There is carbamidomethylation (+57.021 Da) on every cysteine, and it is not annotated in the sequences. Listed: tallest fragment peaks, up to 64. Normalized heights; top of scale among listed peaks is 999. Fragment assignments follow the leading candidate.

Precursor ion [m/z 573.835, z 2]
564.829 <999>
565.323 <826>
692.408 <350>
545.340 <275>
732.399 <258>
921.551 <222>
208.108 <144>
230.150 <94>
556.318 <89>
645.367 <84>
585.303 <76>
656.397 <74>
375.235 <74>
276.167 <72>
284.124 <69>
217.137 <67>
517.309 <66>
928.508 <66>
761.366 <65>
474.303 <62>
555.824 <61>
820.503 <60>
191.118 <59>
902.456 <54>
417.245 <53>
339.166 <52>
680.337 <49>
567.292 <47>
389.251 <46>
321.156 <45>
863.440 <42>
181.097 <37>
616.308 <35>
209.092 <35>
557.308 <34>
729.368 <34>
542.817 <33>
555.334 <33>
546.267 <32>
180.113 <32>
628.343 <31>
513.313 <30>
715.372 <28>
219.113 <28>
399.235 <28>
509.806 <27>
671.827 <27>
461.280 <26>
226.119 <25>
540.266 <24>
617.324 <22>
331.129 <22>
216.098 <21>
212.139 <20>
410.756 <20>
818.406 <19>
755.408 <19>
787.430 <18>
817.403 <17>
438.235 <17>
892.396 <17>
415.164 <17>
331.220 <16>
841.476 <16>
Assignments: 375.235 y3; 474.303 y4; 545.340 y5; 692.408 y6; 820.503 y7; 410.756 y7²⁺; 921.551 y8; 461.280 y8²⁺; 509.806 y9²⁺; 226.119 b2; 208.108 b2-H2O; 209.092 b2-NH3; 438.235 b4-NH3; 585.303 b5-NH3; 755.408 b7-NH3; 564.829 parent-H2O²⁺; 565.323 parent-NH3²⁺; 191.118 internal FA-CO; 212.139 internal TK-H2O; 219.113 internal FA; 230.150 internal TK
Assignment: QPTKFAVTVR [99%]
Molecular formula: C52H87N15O14 | Calculated mass: 1145.6557 Da | Share of listed intensity explained: 64% | Cleavages seen: 7 of 9 | Protein's organism: Chaetomium thermophilum | Neutral mass: 1145.655 Da | Specificity: one end was not made by the enzyme

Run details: The sample originates from Thermochaetoides thermophila. Mitochondrial complex I was purified from the thermophilic fungus Chaetomium thermophilum for a cryo-EM structure study. A single proteomic run checks the protein composition of the purified complex. Sample details: material: purified mitochondrial complex I. Digestion enzyme: trypsin. Spectra were recorded on Orbitrap Fusion Lumos using HCD fragmentation.